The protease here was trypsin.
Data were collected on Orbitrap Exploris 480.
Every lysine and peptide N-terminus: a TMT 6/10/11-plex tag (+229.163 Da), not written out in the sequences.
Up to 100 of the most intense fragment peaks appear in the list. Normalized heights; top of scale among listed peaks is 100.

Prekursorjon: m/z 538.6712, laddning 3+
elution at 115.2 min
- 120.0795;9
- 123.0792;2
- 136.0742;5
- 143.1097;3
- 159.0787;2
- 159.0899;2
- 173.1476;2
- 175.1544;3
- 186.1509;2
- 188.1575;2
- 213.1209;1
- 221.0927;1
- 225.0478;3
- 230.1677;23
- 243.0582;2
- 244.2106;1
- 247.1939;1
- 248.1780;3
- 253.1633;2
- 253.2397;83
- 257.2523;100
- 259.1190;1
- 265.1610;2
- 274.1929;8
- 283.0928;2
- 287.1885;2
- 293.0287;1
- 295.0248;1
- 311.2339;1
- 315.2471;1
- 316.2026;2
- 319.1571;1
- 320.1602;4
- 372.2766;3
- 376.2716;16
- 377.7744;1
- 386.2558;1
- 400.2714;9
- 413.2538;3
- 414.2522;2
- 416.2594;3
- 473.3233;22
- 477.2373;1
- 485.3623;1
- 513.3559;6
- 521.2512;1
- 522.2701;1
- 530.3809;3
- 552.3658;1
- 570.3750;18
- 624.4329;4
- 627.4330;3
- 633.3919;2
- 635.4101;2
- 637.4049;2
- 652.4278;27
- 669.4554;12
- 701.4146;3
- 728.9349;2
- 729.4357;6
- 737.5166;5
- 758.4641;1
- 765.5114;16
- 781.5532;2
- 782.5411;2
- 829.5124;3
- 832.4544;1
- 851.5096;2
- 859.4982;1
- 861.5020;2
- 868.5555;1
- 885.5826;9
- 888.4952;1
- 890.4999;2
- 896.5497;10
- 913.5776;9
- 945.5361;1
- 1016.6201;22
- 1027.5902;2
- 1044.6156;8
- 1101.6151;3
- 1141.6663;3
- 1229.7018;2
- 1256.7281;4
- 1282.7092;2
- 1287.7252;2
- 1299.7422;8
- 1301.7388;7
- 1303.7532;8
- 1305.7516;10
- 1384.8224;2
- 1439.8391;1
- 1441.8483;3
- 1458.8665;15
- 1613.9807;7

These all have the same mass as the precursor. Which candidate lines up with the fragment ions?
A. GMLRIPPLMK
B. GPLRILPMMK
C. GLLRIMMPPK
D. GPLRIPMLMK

C, GLLRIMMPPK. Matching b and y ions: 2 for A, 2 for B, 14 for C and 2 for D.

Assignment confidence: 99%
Fragment assignments:
- 376.2716: y1
- 473.3233: y2
- 570.3750: y3
- 701.4146: y4
- 832.4544: y5
- 945.5361: y6
- 287.1885: b1
- 400.2714: b2
- 513.3559: b3
- 669.4554: b4
- 782.5411: b5
- 913.5776: b6
- 1044.6156: b7
- 1141.6663: b8
- 552.3658: y3-18
- 652.4278: b4-17
- 765.5114: b5-17
- 896.5497: b6-17
- 1027.5902: b7-17
- 372.2766: a2
- 485.3623: a3
- 885.5826: a6
- 1016.6201: a7
- 1613.9807: prec
- 230.1677: intact tag